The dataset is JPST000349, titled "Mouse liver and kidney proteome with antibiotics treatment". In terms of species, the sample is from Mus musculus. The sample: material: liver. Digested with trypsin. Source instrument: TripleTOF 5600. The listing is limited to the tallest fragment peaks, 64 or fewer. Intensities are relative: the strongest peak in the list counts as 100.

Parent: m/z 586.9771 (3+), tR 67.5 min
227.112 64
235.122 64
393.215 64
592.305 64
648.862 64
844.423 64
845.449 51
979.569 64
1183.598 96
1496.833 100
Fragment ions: y8 at 844.423; y11 +PEL at 1183.598; y11²⁺ at 592.305; y12²⁺ +L at 648.862; y14 +SL at 1496.833
Sequence: DFSLLPELHALSTGMK
Probability: 90%
Competing matches: none in contention
Chemical formula: C79H127N19O24S
Calculated monoisotopic mass: 1757.9022 Da
Share of listed intensity explained: 56%
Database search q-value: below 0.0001
Source protein: Peroxisomal acyl-coenzyme A oxidase 2 (Acox2, Q9QXD1)
Protein positions: 379-394
Taxon: Mus musculus
Observed mass: 1757.909 Da